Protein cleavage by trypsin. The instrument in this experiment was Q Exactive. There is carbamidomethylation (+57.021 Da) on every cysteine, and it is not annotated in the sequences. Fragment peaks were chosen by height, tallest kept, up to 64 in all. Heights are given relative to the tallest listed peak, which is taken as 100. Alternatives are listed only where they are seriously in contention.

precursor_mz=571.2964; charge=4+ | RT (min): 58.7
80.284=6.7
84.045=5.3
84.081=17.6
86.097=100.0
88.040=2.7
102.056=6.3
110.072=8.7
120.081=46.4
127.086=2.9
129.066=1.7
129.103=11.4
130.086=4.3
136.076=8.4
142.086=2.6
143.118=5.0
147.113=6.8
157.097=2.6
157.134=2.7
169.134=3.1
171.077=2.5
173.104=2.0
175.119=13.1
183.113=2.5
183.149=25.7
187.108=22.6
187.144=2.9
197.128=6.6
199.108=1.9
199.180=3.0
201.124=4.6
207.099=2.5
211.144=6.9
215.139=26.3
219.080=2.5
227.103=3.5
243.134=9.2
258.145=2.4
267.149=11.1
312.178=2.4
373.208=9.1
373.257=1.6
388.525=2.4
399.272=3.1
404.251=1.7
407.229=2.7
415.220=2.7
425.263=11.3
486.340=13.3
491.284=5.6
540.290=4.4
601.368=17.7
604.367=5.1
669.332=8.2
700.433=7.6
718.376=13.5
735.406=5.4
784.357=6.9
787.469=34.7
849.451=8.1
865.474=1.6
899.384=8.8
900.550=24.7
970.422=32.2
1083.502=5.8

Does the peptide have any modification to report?
Negative.

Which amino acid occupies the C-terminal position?
The residue is arginine (R).

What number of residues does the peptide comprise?
Residues: 20.

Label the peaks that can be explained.
imm. L/I 86.097
imm. F 120.081
y8 970.422
int. LT 215.139
int. IP-CO 183.149
imm. K-NH3 84.081
b6 718.376
y1 175.119
y3 425.263
int. LE 243.134
y7 899.384
imm. H 110.072
y5 669.332
y6 784.357
int. IP 211.144
int. LT-H2O 197.128
imm. E 102.056
y9 1083.502
imm. E-H2O 84.045
y4 540.290
int. LT-CO 187.144
imm. D 88.040
b7-H2O^2 407.229
y2 312.178

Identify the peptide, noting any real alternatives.
KLEAEFLTGIPIADDEDLHR
ID confidence: 99%